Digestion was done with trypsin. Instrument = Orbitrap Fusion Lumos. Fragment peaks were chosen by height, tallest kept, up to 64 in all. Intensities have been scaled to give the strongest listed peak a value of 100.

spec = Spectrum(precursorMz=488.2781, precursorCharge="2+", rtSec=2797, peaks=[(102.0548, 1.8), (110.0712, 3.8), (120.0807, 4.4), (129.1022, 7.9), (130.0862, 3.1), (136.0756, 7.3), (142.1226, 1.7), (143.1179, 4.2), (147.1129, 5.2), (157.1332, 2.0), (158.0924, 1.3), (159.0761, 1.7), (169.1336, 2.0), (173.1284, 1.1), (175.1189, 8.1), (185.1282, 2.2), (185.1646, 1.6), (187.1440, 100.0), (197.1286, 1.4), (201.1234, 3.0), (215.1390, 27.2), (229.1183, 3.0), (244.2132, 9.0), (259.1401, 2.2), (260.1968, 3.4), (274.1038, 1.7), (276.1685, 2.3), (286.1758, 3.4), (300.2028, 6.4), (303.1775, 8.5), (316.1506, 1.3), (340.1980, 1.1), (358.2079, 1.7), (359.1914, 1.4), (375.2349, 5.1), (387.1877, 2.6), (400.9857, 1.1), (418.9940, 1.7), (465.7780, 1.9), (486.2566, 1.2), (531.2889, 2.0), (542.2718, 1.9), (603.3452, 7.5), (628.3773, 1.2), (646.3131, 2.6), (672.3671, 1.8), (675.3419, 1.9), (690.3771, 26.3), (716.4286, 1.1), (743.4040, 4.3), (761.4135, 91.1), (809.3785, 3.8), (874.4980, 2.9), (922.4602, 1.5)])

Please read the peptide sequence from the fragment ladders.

The uncharged mass of the precursor at m/z 488.2781 (2+) is 974.542 Da.

The y ions, taken from the C-terminus, build up from water plus a proton (19.018):
y1 175.1189: +156.1011 = R
y2 276.1685: +101.0496 = T
y3 375.2349: +99.0664 = V
y5 603.3452: +228.1103 = a mass that would fit D + L/I, or E + V, or M + P
y6 690.3771: +87.0319 = S
y7 761.4135: +71.0364 = A
y8 874.4980: +113.0845 = L/I
End of the y ladder to MH+: 101.05 = T

b ladder, read from the N-terminal end, beginning with a proton (1.007):
b2 215.1390: +214.1317 = a mass that would fit L/I + T
b3 286.1758: +71.0368 = A

Reading, N- to C-terminus: TLAS<gap 228.1103>VTR (unresolved stretches are given as masses). Each L may be isoleucine.

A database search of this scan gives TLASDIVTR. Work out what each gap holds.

228.1103 = DI (calculated 228.111)
The peptide's calculated mass is 974.540 Da.

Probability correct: 99%
Assignments: 175.1189 (y1), 276.1685 (y2), 375.2349 (y3), 603.3452 (y5), 690.3771 (y6), 761.4135 (y7), 874.4980 (y8), 215.1390 (b2), 286.1758 (b3), 158.0924 (y1-NH3), 259.1401 (y2-NH3), 358.2079 (y3-NH3), 672.3671 (y6-H2O), 743.4040 (y7-H2O), 197.1286 (b2-H2O), 187.1440 (a2), 157.1332 (internal LA-CO), 159.0761 (internal AS), 173.1284 (internal VT-CO), 185.1282 (internal LA), 201.1234 (internal VT), 229.1183 (internal DI), 274.1038 (internal ASD), 316.1506 (internal SDI), 387.1877 (internal LASD)
Looks chimeric with: KFEHLYDEINR, charge 3, m/z 488.58; its peaks: 531.2889 (y4), 542.2718 (b4), 646.3131 (y5), 809.3785 (y6), 922.4602 (y7)